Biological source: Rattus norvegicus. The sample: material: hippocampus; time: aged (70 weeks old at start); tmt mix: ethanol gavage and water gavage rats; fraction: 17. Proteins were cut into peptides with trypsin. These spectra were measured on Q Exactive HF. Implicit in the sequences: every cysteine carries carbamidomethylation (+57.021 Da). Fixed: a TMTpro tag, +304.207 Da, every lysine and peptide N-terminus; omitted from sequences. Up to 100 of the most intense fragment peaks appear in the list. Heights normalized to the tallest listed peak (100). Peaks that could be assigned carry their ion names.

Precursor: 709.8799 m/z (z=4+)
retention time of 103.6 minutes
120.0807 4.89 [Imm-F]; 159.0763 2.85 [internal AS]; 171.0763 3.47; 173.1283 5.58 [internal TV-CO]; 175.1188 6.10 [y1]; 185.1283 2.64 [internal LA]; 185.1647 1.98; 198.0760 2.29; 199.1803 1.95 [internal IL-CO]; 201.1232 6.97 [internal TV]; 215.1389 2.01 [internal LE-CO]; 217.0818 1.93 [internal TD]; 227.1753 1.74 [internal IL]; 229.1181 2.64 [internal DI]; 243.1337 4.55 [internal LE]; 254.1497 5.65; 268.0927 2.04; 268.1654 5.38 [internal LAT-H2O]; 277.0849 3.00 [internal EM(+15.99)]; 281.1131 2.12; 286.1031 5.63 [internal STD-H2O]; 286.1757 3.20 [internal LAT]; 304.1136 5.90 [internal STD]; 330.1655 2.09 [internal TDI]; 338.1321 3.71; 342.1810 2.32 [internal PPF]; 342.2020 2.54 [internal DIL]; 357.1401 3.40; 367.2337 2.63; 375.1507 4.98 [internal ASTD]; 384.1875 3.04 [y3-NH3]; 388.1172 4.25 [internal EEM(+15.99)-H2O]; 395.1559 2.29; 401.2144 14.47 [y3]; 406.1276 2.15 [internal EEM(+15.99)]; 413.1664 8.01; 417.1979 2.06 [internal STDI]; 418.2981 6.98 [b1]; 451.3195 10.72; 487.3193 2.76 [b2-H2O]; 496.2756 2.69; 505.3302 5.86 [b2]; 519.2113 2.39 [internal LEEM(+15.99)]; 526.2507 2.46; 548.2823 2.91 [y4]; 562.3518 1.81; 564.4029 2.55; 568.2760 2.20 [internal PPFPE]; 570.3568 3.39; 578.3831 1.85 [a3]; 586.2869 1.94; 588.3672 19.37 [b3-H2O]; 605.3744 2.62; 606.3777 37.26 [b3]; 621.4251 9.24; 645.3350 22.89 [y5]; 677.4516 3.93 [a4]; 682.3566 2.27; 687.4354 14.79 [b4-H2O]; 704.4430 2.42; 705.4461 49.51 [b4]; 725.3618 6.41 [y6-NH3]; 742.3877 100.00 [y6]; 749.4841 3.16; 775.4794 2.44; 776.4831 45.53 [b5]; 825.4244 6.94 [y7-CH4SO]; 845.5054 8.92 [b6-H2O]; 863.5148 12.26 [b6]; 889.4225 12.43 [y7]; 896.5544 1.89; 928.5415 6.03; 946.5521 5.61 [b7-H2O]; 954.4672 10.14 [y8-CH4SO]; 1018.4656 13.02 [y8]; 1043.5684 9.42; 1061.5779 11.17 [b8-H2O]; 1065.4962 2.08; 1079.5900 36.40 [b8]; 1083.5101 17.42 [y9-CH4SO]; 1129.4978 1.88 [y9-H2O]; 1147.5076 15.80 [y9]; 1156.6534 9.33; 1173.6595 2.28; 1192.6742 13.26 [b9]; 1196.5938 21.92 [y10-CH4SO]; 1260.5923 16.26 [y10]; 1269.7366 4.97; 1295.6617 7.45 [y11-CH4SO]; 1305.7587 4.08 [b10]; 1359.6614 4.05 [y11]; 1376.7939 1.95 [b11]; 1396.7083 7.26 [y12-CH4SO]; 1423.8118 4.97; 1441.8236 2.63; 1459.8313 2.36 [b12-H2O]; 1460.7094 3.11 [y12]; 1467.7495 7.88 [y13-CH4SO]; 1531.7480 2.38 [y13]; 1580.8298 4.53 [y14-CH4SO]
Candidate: LSTVASTDILATVLEEM(+15.99)PPFPER [secure]
Modifications: oxidation on M17; Formula: C120[13C]7H207N27[15N]2O41S; Theoretical neutral mass: 2835.4901 Da; Error: +0.2 ppm; Intensity explained: 84%; Bonds covered: 20 of 22; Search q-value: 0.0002; Measured neutral mass: 2835.490 Da; Order not fixed by the main ion series: T7-D8, P21-E22